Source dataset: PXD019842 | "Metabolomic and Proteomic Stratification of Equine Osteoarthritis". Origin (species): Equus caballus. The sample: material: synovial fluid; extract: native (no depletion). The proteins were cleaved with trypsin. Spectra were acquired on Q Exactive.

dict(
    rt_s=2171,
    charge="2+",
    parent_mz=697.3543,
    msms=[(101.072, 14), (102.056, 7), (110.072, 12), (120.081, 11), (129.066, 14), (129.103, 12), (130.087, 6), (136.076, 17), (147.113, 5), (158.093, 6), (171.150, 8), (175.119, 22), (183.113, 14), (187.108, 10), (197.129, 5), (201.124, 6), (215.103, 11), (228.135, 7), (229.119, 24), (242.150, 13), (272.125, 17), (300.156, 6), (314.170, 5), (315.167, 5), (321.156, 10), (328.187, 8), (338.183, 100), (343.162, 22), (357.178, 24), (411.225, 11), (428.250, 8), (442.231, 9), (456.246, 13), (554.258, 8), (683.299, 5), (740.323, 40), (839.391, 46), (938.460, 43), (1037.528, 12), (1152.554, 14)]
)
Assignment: GAIDVVVGETDYR - 0.99
Calculated mass: 1392.6885 Da
Precursor mass error: +4.0 ppm
Share of listed intensity explained: 77%
Backbone bonds with an ion: 10 of 12
Peak assignments: 101.072 a2+, 102.056 imm. E, 129.066 b2+, 136.076 imm. Y, 158.093 y1-NH3+, 175.119 y1+, 187.108 internal DV-CO, 201.124 internal ID-CO, 215.103 internal DV, 229.119 internal ID, 242.150 b3+, 300.156 internal AID, 314.170 internal DVV, 321.156 y2-NH3+, 328.187 internal IDV, 338.183 y2+, 357.178 b4+, 428.250 a5+, 456.246 b5+, 554.258 y4+, 683.299 y5+, 740.323 y6+, 839.391 y7+, 938.460 y8+, 1037.528 y9+, 1152.554 y10+